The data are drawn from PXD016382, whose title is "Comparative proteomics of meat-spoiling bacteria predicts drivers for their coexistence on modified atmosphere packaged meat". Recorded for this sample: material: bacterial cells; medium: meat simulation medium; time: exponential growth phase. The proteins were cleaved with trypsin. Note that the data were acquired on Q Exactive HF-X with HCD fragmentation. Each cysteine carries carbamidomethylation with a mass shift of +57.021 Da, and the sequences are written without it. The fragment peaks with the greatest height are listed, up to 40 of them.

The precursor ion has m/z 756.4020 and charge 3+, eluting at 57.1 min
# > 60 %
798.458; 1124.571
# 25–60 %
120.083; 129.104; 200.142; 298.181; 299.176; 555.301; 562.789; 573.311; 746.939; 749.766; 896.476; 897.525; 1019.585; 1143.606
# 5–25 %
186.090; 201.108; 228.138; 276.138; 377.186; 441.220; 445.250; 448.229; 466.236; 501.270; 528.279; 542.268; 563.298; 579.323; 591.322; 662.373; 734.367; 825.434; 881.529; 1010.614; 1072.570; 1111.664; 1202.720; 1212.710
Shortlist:
1. ANSGHPGLPLGAAPMAYTLWSR (90%)
PTMs: none
Molecular formula: C102H155N29O28S
Theoretical neutral mass: 2266.1317 Da
Precursor error: +23.1 ppm
Intensity explained: 27%
Backbone bonds with an ion: 8 of 21
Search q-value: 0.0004
Source protein: Transketolase (tkt, A0A1D2K664)
Position in protein: 24-45
Measured neutral mass: 2266.184 Da
Peak identities: 186.090 b2, 501.270 b11(2+), 528.279 b12-NH3(2+), 562.789 y9(2+), 563.298 b13-H2O(2+), 662.373 y5, 734.367 b8, 825.434 y6, 896.476 y7, 1072.570 b12, 1124.571 y9, 1143.606 b13